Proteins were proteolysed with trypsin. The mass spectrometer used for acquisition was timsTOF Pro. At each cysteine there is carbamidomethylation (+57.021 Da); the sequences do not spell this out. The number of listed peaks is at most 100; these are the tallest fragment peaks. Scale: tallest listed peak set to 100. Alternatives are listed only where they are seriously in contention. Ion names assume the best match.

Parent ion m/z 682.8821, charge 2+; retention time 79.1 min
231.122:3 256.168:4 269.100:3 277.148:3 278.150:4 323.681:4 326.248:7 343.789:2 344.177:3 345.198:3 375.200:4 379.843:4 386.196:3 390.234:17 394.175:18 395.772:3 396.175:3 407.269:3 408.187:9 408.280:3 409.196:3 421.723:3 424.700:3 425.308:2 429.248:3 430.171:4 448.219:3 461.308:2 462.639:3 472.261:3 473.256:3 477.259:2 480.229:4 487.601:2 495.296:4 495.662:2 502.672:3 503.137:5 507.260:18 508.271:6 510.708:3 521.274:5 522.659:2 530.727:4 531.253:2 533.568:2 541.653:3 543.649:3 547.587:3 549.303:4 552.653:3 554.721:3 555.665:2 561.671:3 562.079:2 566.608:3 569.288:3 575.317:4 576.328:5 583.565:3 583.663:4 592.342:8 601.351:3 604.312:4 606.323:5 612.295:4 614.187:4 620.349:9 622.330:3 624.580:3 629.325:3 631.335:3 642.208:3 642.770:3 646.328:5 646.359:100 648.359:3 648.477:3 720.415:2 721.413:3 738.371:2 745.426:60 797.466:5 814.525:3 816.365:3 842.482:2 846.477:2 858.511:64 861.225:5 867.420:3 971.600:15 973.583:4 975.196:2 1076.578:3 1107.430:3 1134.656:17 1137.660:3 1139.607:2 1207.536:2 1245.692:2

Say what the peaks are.
mz,ion
323.68,y5 2+
375.20,int FLN
390.23,int YLL
394.18,b3
507.26,b4
521.27,int MYLL
549.30,y4
592.34,a5
620.35,b5
629.33,y5-NH3
646.36,y5
745.43,y6
858.51,y7
971.60,y8
1134.66,y9

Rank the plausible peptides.
- VMYLLVPFLNR, almost certain

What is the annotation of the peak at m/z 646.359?
m/z 646.359 = y5; the last 5 residues (PFLNR), charge 1+.